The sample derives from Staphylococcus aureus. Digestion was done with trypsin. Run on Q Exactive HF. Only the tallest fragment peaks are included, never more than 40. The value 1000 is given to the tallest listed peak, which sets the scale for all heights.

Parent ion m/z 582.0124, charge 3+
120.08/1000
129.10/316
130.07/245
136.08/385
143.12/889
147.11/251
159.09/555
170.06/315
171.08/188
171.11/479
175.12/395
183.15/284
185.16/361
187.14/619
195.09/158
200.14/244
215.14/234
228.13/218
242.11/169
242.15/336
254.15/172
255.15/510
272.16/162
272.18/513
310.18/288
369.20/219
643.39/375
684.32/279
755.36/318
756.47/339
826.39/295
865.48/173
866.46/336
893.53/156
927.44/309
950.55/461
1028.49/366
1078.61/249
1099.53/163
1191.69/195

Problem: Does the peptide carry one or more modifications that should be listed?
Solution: No modifications to list.

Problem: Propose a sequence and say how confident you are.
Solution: TPLQIIQGHLNLIQR, 98%

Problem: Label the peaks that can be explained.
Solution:
mz,ion
175.12,y1
643.39,y5
756.47,y6
893.53,y7
950.55,y8
1078.61,y9
1191.69,y10
171.11,a2
Looks chimeric with: GITITSAATTAAWEGHR [z=3] - b3 272.16, y3 369.20, y5 684.32, y6 755.36, y7 826.39, y8 927.44, y9 1028.49, y10 1099.53